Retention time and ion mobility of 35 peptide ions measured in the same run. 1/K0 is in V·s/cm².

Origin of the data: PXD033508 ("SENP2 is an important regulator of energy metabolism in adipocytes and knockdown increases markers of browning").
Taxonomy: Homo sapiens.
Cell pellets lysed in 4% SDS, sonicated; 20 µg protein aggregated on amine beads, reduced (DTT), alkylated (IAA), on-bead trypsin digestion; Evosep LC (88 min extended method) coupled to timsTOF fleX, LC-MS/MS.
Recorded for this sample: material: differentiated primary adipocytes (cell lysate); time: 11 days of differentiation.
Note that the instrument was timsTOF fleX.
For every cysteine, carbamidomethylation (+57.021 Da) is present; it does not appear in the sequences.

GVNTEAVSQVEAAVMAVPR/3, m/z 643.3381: 65.2 min, 1/K0 0.895
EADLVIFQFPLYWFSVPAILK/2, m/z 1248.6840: 81.5 min, 1/K0 1.311
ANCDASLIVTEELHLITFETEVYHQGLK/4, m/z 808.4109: 79.1 min, 1/K0 0.999
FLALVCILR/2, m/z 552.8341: 69.7 min, 1/K0 0.864
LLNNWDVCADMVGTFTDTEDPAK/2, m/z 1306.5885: 67.8 min, 1/K0 1.298
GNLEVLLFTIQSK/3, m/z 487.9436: 72.9 min, 1/K0 0.787
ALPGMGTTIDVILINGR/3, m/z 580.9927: 68.6 min, 1/K0 0.836
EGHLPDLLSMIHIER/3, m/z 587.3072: 63.6 min, 1/K0 0.864
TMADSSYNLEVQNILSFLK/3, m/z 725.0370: 80.1 min, 1/K0 0.941
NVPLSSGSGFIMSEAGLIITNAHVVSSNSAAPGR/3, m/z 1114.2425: 78.7 min, 1/K0 1.063
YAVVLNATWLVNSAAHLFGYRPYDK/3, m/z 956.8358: 79.9 min, 1/K0 1.147
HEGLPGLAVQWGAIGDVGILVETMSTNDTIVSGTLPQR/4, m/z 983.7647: 80.3 min, 1/K0 1.173
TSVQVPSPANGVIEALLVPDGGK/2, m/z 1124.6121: 76.6 min, 1/K0 1.221
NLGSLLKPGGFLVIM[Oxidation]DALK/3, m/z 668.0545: 75.3 min, 1/K0 0.936
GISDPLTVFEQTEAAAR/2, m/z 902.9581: 65.2 min, 1/K0 1.077
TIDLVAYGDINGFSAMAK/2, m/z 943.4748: 62.1 min, 1/K0 1.123
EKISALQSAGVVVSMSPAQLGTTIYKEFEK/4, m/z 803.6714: 77.3 min, 1/K0 0.992
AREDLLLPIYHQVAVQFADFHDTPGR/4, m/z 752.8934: 70.0 min, 1/K0 0.946
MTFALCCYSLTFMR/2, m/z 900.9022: 73.4 min, 1/K0 1.086
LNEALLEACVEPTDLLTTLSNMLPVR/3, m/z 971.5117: 80.8 min, 1/K0 1.059
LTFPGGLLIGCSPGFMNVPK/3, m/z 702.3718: 78.4 min, 1/K0 0.919
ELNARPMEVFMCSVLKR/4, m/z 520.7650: 61.5 min, 1/K0 0.807
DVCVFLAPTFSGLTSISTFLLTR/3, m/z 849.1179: 81.3 min, 1/K0 1.017
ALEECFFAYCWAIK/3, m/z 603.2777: 72.0 min, 1/K0 0.820
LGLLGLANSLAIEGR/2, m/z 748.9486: 71.0 min, 1/K0 0.999
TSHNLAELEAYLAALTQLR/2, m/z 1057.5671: 79.4 min, 1/K0 1.199
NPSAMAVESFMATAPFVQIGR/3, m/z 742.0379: 78.8 min, 1/K0 0.982
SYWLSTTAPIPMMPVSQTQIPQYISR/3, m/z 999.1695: 77.8 min, 1/K0 1.019
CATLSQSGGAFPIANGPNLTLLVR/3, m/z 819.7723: 68.0 min, 1/K0 0.940
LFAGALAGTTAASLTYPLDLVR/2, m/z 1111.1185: 79.0 min, 1/K0 1.220
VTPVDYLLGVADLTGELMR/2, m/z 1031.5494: 81.3 min, 1/K0 1.181
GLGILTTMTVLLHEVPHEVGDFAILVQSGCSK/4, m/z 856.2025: 80.6 min, 1/K0 1.052
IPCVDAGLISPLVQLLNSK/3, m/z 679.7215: 80.1 min, 1/K0 0.966
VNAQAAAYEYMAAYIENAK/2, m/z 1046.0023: 73.0 min, 1/K0 1.181
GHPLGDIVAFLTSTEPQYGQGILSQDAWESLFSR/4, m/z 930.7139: 80.4 min, 1/K0 0.931